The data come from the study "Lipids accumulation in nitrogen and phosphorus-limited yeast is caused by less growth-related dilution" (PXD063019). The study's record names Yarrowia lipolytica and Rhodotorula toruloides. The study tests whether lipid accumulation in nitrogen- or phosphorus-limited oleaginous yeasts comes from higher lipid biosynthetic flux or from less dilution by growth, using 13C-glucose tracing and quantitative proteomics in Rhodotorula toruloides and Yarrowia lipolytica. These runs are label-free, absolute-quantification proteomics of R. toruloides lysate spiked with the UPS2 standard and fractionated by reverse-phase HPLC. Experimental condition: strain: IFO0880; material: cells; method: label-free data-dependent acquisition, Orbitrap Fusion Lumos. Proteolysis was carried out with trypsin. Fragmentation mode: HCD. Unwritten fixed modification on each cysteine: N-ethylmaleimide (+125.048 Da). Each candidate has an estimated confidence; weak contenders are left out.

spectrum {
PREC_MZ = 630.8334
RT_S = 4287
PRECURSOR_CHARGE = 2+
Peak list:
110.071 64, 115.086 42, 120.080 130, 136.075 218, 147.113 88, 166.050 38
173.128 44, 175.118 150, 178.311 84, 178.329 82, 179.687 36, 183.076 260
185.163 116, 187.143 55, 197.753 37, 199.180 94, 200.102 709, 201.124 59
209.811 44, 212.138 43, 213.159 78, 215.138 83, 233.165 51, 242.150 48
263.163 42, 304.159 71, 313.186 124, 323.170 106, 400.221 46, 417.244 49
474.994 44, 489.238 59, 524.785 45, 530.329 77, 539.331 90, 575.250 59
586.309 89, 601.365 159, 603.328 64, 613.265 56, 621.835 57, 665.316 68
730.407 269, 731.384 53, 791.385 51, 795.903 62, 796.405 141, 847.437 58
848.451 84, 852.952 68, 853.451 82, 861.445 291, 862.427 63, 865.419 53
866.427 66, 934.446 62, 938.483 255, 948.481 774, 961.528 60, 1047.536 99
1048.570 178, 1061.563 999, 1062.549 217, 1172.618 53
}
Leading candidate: AQLSMEALLER
Assignment confidence: secure, 99%
Elemental formula: C53H93N15O18S | Theoretical neutral mass: 1259.6544 Da | Error: -1.7 ppm | Share of listed intensity explained: 53% | Bonds covered: 9 of 10 | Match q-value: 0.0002 | From protein: Large ribosomal subunit protein uL29m (FGENESH: predicted gene_14.229, A0A0K3CPB7) | Position in protein: 227-237 | Species: Rhodotorula toruloides | Observed mass: 1259.652 Da | Residues whose order the peaks leave open: A1-Q2
Marked peaks: 1061.56: y9; 948.48: y8; 200.10: b2; 861.45: y7; 730.41: y6; 183.08: b2-NH3; 601.37: y5; 175.12: y1; 313.19: b3; 586.31: y10-H2O^2+; 530.33: y4; 304.16: y2; 201.12: internal LS; 417.24: y3; 242.15: internal QL; 400.22: b4; 173.13: internal LS-CO